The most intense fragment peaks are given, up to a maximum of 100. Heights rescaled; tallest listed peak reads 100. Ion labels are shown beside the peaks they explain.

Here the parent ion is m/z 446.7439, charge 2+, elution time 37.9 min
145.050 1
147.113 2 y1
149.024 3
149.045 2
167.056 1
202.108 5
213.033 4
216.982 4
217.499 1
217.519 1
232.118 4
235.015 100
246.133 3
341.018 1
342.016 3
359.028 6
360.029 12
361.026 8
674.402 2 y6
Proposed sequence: AM[+15.9949]VDSLIK (confidence 90%)
Formula: C38H69N9O13S
Theoretical neutral mass: 891.4736 Da
Backbone bonds with an ion: 2 of 7
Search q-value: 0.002
Stretches of unproven order: A1-M2, V3-I7

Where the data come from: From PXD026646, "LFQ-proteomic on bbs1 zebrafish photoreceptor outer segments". Species sampled: Danio rerio. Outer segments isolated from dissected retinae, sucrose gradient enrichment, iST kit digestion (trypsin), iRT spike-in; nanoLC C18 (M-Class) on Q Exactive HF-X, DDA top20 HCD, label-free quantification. Sample conditions: material: photoreceptor outer segments (retina); genotype: wild type sibling; time: adult, 5 months; extract: sucrose gradient enriched outer segments. Protein digestion was performed with trypsin. Tandem mass spectra were obtained by HCD.